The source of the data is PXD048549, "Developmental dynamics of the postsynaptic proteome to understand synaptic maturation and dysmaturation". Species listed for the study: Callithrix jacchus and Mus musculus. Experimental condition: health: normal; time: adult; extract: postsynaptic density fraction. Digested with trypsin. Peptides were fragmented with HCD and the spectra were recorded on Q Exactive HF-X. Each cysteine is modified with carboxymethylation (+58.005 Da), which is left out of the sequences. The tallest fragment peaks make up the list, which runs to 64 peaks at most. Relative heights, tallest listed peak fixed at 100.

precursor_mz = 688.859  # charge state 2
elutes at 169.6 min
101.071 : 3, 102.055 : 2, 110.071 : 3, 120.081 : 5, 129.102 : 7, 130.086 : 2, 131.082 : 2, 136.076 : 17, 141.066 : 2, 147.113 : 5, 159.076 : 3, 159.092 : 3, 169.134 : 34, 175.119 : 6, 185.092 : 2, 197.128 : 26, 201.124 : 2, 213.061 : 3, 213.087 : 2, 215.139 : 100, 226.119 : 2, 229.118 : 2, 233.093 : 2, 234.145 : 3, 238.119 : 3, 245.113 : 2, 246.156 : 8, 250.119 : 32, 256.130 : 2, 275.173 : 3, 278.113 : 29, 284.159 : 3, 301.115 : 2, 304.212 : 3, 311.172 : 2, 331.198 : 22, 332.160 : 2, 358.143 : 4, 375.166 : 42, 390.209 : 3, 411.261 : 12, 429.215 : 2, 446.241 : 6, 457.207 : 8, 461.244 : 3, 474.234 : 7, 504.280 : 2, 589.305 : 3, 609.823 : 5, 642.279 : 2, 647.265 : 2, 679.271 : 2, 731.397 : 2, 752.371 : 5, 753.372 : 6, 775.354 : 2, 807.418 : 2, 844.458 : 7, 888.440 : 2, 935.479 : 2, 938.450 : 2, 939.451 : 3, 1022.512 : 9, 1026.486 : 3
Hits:
1. ASPVSQSEFIPSK (high)
Elemental formula: C61H97N15O21; Monoisotopic mass: 1375.6983 Da; Explained intensity: 16%; Bonds covered: 8 of 12; From protein: Anillin (ANLN, F7HYW3); Protein positions: 791-803; Observed mass: 1375.703 Da
Annotation:
101.071  imm(Q)
102.055  imm(E)
120.081  imm(F)
129.102  y1-H2O
130.086  y1-NH3
131.082  a2
141.066  b2-H2O
147.113  y1
159.076  b2
234.145  y2
238.119  b3-H2O
256.130  b3
331.198  y3
609.823  y11++
807.418  y7
935.479  y8
1022.512  y9